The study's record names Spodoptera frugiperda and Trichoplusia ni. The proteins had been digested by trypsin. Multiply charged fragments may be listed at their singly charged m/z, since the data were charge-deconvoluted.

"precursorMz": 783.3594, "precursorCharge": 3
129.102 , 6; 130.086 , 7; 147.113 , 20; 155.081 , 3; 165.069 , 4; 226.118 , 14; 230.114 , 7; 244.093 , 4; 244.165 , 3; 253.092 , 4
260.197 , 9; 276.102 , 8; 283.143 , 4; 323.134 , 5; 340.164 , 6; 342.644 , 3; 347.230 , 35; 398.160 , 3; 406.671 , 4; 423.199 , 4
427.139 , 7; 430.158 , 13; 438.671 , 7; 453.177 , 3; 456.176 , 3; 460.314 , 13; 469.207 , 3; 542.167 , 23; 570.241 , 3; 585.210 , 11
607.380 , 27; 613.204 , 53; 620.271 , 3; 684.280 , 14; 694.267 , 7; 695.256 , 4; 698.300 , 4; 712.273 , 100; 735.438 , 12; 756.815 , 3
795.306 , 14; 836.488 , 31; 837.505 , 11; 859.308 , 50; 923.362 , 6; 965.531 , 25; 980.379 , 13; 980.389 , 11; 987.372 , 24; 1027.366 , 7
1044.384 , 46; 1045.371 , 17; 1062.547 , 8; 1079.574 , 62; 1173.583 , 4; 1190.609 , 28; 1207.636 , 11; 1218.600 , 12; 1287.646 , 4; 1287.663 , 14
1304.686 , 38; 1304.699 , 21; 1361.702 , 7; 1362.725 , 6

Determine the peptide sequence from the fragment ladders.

For precursor m/z 783.3594 and charge 3+: neutral mass 2347.056 Da.

y series, C-terminal residue first, counted from water plus a proton (19.018):
y1 147.113: +128.095 = K
y2 260.197: +113.084 = L/I
y3 347.230: +87.033 = S
y4 460.314: +113.084 = L/I
y5 607.380: +147.066 = F
y6 735.438: +128.058 = Q
y7 836.488: +101.050 = T
y8 965.531: +129.043 = E
y9 1079.574: +114.043 = N
y10 1207.636: +128.062 = Q
y11 1304.686: +97.050 = P
y12 1361.702: +57.016 = G
Beyond the last y ion, up to the whole peptide (MH+): 986.36 = a gap, left open

b series, reading in from the N-terminus, initial value a proton (1.007):
b ion 427.139: +426.132 = a gap, left open
b ion 542.167: +115.028 = D
b ion 613.204: +71.037 = A
b ion 712.273: +99.069 = V
b ion 859.308: +147.035 = M(+15.99)
b ion 987.372: +128.064 = Q
b ion 1044.384: +57.012 = G

What the steps support is [426.132]DAVM[Oxidation]QGPQNETQFLSLK; they leave the rest open. Mass does not tell L from I, so L stands for either.

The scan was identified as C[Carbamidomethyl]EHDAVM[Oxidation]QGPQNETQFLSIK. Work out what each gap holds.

C[Carbamidomethyl]EH weighs 426.132, for the gap of 426.132.
Calculated mass 2347.057 Da; observed 2347.056 Da.

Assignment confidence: secure
Ion assignments: 129.10 y1-H2O+ | 130.09 y1-NH3+ | 147.11 y1+ | 155.08 GP internal | 226.12 PQ internal | 230.11 TQ internal | 244.09 NE internal | 253.09 HD internal | 260.20 y2+ | 276.10 M[Oxidation]Q internal | 340.16 PQN internal | 347.23 y3+ | 423.20 HDAV internal | 427.14 b3+ | 430.16 b7++ | 453.18 EHDA internal | 460.31 y4+ | 469.21 PQNE internal | 542.17 b4+ | 585.21 a5+ | 607.38 y5+ | 613.20 b5+ | 684.28 a6+ | 694.27 b6-H2O+ | 712.27 b6+ | 735.44 y6+ | 795.31 b7-CH4SO+ | 836.49 y7+ | 859.31 b7+ | 923.36 b8-CH4SO+ | 965.53 y8+ | 980.39 b9-CH4SO+ | 987.37 b8+ | 1027.37 b9-NH3+ | 1044.38 b9+ | 1062.55 y9-NH3+ | 1079.57 y9+ | 1190.61 y10-NH3+ | 1207.64 y10+ | 1287.66 y11-NH3+ | 1304.69 y11+ | 1361.70 y12+